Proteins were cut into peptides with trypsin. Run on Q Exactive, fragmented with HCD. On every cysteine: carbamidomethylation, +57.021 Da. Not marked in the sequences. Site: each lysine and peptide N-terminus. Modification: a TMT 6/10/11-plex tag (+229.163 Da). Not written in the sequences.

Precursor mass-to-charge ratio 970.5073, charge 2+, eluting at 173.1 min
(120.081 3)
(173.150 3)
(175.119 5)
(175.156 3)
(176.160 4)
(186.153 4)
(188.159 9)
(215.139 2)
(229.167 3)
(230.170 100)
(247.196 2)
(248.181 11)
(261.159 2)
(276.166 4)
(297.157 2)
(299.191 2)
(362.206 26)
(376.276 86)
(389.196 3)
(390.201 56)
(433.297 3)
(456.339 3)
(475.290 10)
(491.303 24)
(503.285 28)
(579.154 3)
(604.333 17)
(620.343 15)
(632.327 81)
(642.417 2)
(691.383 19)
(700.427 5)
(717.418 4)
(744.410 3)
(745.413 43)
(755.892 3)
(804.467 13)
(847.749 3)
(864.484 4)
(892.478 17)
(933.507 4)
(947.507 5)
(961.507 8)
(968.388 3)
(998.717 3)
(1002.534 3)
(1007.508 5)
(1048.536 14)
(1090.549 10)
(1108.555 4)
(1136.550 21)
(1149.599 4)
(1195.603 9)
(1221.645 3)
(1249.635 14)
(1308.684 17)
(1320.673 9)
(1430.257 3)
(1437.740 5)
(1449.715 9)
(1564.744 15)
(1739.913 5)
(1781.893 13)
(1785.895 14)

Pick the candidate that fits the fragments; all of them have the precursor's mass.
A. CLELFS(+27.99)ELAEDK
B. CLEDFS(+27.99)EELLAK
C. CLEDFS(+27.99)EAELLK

Answer: A

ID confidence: fairly high, 90%
What each peak is: 230.170 = whole tag; 376.276 = y1; 632.327 = b3; 390.201 = b1; 745.413 = b4; 503.285 = b2; 362.206 = a1; 491.303 = y2; 1136.550 = b7; 691.383 = y4; 604.333 = a3; 1308.684 = y9; 892.478 = b5; 1564.744 = b11; 620.343 = y3; 1048.536 = y7; 1249.635 = b8; 804.467 = y5; 475.290 = a2; 1195.603 = y8; 1320.673 = b9; 1449.715 = b10; 961.507 = prec-H2O++; 1007.508 = b6; 1437.740 = y10; 717.418 = a4; 864.484 = a5; 1108.555 = a7; 933.507 = y6; 120.081 = immonium F; 1221.645 = a8; 261.159 = int(LF)